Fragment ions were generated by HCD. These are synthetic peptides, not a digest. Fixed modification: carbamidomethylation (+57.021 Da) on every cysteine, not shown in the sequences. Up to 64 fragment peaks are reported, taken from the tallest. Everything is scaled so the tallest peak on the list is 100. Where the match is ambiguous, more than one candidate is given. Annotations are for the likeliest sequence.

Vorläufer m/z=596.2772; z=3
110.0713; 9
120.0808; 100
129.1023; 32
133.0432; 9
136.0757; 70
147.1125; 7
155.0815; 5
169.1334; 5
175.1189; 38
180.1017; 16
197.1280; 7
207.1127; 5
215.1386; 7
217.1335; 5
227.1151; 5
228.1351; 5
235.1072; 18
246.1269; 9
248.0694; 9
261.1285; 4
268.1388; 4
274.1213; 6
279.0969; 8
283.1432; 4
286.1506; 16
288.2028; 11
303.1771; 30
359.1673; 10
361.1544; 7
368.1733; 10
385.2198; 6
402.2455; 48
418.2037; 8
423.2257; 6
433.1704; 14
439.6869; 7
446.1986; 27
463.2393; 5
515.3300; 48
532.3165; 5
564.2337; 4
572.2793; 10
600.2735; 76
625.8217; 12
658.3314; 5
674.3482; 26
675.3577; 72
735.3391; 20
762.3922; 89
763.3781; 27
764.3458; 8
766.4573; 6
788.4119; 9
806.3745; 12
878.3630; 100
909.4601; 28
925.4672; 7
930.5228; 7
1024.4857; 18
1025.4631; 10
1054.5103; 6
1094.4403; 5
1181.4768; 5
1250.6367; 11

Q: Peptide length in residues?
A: A total of 15 residues.

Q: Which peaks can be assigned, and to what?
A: 878.3630 b8, 120.0808 immonium F, 762.3922 y6, 600.2735 b6, 675.3577 y5, 136.0757 immonium Y, 402.2455 y3, 515.3300 y4, 175.1189 y1, 303.1771 y2, 909.4601 y7, 446.1986 b4, 235.1072 int(FS), 1024.4857 y8, 286.1506 y2-17, 433.1704 int(PGYD), 572.2793 a6, 359.1673 b3, 133.0432 immonium C(cam), 246.1269 int(CL-28), 248.0694 int(SC), 418.2037 a4, 279.0969 int(YD), 361.1544 int(SCL), 439.6869 b8^2+, 385.2198 y3-17, 274.1213 int(CL), 155.0815 int(PG), 207.1127 int(FS-28), 228.1351 int(VQ), 658.3314 y5-17, 227.1151 b2-17

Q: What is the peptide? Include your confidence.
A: SRDSPGYDFSCLVQR 0.99